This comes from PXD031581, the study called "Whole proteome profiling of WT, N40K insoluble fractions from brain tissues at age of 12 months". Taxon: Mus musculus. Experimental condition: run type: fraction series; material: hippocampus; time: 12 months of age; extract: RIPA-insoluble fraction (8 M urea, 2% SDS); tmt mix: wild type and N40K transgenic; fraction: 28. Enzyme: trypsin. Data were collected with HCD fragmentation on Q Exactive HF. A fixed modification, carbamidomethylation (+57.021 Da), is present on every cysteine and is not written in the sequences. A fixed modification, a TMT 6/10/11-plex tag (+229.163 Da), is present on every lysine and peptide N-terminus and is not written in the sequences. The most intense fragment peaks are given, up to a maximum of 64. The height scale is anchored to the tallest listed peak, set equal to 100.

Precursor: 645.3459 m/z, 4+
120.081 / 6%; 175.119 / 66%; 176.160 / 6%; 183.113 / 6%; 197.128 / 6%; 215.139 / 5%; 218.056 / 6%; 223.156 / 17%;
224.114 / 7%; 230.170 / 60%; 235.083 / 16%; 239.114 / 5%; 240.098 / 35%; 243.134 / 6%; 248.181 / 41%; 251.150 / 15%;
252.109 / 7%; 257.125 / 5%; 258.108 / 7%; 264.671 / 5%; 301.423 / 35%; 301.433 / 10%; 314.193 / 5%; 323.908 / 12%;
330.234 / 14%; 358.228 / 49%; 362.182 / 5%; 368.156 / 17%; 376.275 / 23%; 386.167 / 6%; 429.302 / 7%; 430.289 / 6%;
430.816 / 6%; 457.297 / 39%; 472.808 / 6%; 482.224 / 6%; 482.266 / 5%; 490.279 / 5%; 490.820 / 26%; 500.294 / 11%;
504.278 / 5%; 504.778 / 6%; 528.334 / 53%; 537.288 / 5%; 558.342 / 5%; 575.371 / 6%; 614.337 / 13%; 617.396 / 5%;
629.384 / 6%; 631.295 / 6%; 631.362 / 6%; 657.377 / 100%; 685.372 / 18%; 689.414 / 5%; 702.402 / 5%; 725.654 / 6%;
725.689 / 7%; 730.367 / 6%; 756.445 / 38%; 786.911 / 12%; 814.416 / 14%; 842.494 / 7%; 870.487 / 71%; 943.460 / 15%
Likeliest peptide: QVAEVNHLEQQLEEANSVRR, probability 0.99
PTMs: only the fixed ones; Chemical formula: C105[13C]4H181N34[15N]O37; Calculated monoisotopic mass: 2577.3462 Da; Explained intensity: 72%; Source protein: Serine/threonine-protein kinase MRCK alpha (Cdc42bpa, Q3UU96); Residues: 502-521; Organism: Mus musculus; Measured neutral mass: 2577.354 Da
Labelled peaks: 175.12 is y1; 215.14 is internal LE-CO; 223.16 is internal HL-CO; 224.11 is internal NH-CO; 230.17 is tag ion; 240.10 is internal EQ-H2O; 243.13 is internal LE; 251.15 is internal HL; 252.11 is internal NH; 257.13 is internal QQ; 258.11 is internal EQ; 314.19 is y2-NH3; 330.23 is a1; 358.23 is b1; 368.16 is internal EQQ-H2O; 386.17 is internal EQQ; 429.30 is a2; 430.29 is y3; 457.30 is b2; 500.29 is y4-NH3; 504.28 is b7 2+; 504.78 is b7 2+ M+1; 528.33 is b3; 537.29 is y9 2+; 614.34 is y5-NH3; 629.38 is a4; 631.36 is y5; 657.38 is b4; 685.37 is y6-NH3; 702.40 is y6; 756.45 is b5; 814.42 is y7-NH3; 842.49 is a6; 870.49 is b6; 943.46 is y8-NH3